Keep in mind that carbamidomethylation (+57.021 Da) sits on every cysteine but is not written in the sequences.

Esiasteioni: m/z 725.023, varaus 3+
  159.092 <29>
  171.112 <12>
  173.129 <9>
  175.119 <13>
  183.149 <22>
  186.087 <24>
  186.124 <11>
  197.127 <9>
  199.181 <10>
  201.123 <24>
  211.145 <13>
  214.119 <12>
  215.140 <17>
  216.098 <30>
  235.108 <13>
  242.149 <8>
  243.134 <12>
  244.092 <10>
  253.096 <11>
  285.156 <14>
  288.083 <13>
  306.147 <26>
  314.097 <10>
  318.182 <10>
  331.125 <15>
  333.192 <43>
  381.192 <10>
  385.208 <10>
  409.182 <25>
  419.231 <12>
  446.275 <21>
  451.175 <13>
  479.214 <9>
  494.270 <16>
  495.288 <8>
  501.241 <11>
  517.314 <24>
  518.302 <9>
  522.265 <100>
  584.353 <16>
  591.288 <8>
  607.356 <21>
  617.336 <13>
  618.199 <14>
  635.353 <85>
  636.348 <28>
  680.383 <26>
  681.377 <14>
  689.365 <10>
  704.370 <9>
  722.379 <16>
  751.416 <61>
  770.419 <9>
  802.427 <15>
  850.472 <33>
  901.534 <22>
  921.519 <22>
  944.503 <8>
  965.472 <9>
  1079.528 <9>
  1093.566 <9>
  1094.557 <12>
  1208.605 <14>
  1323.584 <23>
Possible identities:
1. HN(+0.98)GVLISQDDGDAVAYALWK: 0.98
Modifications: deamidation on N2 | Explained intensity: 67% | Bonds covered: 14 of 19 | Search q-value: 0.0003 | Protein match: Large ribosomal subunit assembly factor BipA (bipA, Q1LLS3) | Position in protein: 485-504 | Order taken from the database: H1-N2, G3-V4, Q8-D9, G11-D12, W19-K20
Annotated peaks: 522.265 b5, 635.353 b6, 751.416 y6, 333.192 y2, 850.472 y7, 216.098 internal-SQ, 159.092 W immonium, 680.383 y5, 306.147 internal-AYA, 409.182 b4, 517.314 y4, 201.123 internal-IS, 1323.584 b13, 921.519 y8, 446.275 y3, 607.356 a6, 722.379 b7, 494.270 a5, 331.125 internal-SQD, 1208.605 y11, 288.083 internal-DDG, 235.108 internal-AY, 617.336 b6-H2O, 171.112 internal-AV, 419.231 internal-AYAL, 253.096 b2, 385.208 internal-N(+0.98)GVL, 318.182 b6 2+, 244.092 internal-QD, 1093.566 y10, 704.370 b7-H2O, 965.472 b9, 173.129 internal-IS-CO, 242.149 internal-AVA

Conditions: Sample from Cupriavidus metallidurans CH34. Experimental condition: medium: Tris-buffered mineral salt medium with sodium gluconate. Digestion: trypsin. Measured on Orbitrap Exploris 480 (HCD).